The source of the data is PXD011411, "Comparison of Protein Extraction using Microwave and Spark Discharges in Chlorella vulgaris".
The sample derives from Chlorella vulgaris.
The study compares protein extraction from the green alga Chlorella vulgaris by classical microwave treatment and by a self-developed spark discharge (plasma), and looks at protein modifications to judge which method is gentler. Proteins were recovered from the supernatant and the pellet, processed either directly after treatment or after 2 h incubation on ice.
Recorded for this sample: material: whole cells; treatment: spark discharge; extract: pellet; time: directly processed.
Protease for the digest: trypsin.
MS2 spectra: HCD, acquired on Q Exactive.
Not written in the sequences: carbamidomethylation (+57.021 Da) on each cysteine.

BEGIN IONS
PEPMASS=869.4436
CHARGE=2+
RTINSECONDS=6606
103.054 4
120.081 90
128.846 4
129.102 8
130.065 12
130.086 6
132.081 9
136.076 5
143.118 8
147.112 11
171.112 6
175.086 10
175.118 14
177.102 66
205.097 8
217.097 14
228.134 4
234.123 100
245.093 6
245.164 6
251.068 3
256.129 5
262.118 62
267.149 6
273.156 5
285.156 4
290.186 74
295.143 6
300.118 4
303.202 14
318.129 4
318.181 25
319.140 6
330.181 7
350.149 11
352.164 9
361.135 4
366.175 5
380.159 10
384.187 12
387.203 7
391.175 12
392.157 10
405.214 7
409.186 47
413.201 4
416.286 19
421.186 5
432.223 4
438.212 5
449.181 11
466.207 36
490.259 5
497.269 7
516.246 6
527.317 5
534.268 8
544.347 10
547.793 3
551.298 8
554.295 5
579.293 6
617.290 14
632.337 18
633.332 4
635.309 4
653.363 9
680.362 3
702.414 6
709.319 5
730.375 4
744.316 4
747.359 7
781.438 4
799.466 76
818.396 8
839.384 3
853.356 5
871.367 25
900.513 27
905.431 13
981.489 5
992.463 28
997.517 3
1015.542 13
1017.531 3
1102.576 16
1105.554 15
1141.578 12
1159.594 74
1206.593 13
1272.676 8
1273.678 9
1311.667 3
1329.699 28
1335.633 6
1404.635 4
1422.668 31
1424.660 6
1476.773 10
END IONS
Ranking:
- NFFGIGSDTPGTQLGVK | very strong
Modified residues: none
Theoretical neutral mass: 1736.8733 Da
Bonds covered: 13 of 16
Protein match: Uncharacterized protein (D9Q98_002274, A0A9D4TWJ1)
Protein positions: 206-222
Order not fixed by the main ion series: N1-F2, G11-T12, G15-V16
Assigned peaks:
147.112 → y1
303.202 → y3
416.286 → y4
544.347 → y5
702.414 → y7
799.466 → y8
900.513 → y9
1015.542 → y10
1102.576 → y11
1159.594 → y12
1272.676 → y13
1329.699 → y14
1476.773 → y15
262.118 → b2
409.186 → b3
466.207 → b4
579.293 → b5
129.102 → y1-H2O
130.086 → y1-NH3
527.317 → y5-NH3
1141.578 → y12-H2O
730.375 → y15-NH3 2+
245.093 → b2-NH3
391.175 → b3-H2O
392.157 → b3-NH3
449.181 → b4-NH3
234.123 → a2
438.212 → a4
551.298 → a5
143.118 → internal GI-CO
171.112 → internal GI
177.102 → internal FG-CO
205.097 → internal FG
228.134 → internal GIG
256.129 → internal TPG
267.149 → internal FF-CO
295.143 → internal FF
318.181 → internal FGI
352.164 → internal FFG
361.135 → internal GSDT
384.187 → internal PGTQ
497.269 → internal PGTQL
554.295 → internal PGTQLG
120.081 → F immonium
1273.678 → y13 isotope